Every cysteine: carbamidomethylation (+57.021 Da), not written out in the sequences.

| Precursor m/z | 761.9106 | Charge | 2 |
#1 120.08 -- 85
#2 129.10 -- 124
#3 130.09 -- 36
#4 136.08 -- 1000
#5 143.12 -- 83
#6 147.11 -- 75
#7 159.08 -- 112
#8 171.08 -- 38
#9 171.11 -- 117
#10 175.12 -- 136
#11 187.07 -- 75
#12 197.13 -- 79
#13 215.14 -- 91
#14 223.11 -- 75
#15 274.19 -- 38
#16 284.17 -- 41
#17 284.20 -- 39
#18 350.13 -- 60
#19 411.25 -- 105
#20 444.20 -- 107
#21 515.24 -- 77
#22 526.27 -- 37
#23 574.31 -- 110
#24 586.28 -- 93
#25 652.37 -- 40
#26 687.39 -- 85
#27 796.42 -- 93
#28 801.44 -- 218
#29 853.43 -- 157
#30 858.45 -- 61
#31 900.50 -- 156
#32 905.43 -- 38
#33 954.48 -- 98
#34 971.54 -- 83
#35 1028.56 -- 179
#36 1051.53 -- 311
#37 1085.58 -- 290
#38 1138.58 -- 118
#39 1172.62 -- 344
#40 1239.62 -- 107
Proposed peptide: GLITSPTGPLAACHK (45%) or GLLTSPTGPLAACHK (45%)
The sequence fits with Ile and with Leu.
Peak annotations, taking the likeliest candidate:
#1 120.08 -- 85 "none"
#2 129.10 -- 124 "y_1-H2O"
#3 130.09 -- 36 "y_1-NH3"
#4 136.08 -- 1000 "none"
#5 143.12 -- 83 "a_2"
#6 147.11 -- 75 "y_1"
#7 159.08 -- 112 "none"
#8 171.08 -- 38 "none"
#9 171.11 -- 117 "b_2"
#10 175.12 -- 136 "none"
#11 187.07 -- 75 "none"
#12 197.13 -- 79 "none"
#13 215.14 -- 91 "none"
#14 223.11 -- 75 "none"
#15 274.19 -- 38 "none"
#16 284.17 -- 41 "y_2"
#17 284.20 -- 39 "b_3"
#18 350.13 -- 60 "none"
#19 411.25 -- 105 "none"
#20 444.20 -- 107 "y_3"
#21 515.24 -- 77 "y_4"
#22 526.27 -- 37 "y_10²⁺"
#23 574.31 -- 110 "none"
#24 586.28 -- 93 "y_5"
#25 652.37 -- 40 "b_7-H2O"
#26 687.39 -- 85 "none"
#27 796.42 -- 93 "y_7"
#28 801.44 -- 218 "none"
#29 853.43 -- 157 "y_8"
#30 858.45 -- 61 "none"
#31 900.50 -- 156 "none"
#32 905.43 -- 38 "none"
#33 954.48 -- 98 "y_9"
#34 971.54 -- 83 "none"
#35 1028.56 -- 179 "none"
#36 1051.53 -- 311 "y_10"
#37 1085.58 -- 290 "none"
#38 1138.58 -- 118 "y_11"
#39 1172.62 -- 344 "none"
#40 1239.62 -- 107 "none"

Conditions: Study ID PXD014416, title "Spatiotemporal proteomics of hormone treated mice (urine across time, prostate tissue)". Taxonomy: Mus musculus. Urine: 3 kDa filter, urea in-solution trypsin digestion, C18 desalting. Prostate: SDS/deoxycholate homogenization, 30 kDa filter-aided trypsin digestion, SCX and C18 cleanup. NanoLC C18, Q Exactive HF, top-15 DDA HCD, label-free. Recorded for this sample: material: prostate; treatment: untreated; time: 8 weeks. The protease here was trypsin. Dissociation method: HCD.